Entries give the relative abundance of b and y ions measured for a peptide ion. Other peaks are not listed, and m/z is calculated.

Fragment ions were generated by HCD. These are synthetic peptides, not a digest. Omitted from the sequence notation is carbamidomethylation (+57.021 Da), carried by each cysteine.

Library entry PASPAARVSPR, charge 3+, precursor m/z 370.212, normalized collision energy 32
169.097	17	b_2
175.119	9	y_1
256.129	6	b_3
272.172	3	y_2
307.690	1	y_5^2
326.182	1	b_7^2
343.209	2	y_6^2
353.182	1	b_4
359.204	4	y_3
378.727	3	y_7^2
424.219	1	b_5
427.254	32	y_8^2
458.272	7	y_4
467.759	1	b_10^2
470.770	56	y_9^2
506.288	100	y_10^2
614.373	1	y_5
651.357	1	b_7
685.410	1	y_6
756.448	1	y_7
853.500	1	y_8

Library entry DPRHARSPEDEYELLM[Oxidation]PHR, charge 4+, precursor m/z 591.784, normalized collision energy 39
137.082	3	y_3^3
156.593	1	y_2^2
175.119	44	y_1
205.119	9	y_3^2
278.637	3	y_4^2
312.178	12	y_2
335.179	2	y_5^2
349.509	2	b_9^3
369.188	1	b_3
387.851	1	b_10^3
391.721	1	y_6^2
409.231	95	y_3
430.866	1	b_11^3
506.247	1	b_4
523.760	100	b_9^2
556.266	24	y_4
581.273	5	b_10^2
645.795	10	b_11^2
669.350	15	y_5
727.326	4	b_12^2
782.434	4	y_6
911.477	2	y_7
1046.513	1	b_9

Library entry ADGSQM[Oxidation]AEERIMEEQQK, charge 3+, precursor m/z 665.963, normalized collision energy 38
147.113	68	y_1
187.071	100	b_2
244.093	33	b_3
275.171	33	y_2
331.125	5	b_4
403.230	8	y_3
531.274	15	y_8^2
532.273	26	y_4
595.795	38	y_9^2
660.317	30	y_10^2
661.315	33	y_5
695.835	76	y_11^2
769.353	41	y_12^2
792.356	24	y_6
833.382	6	y_13^2
876.898	5	y_14^2
905.440	23	y_7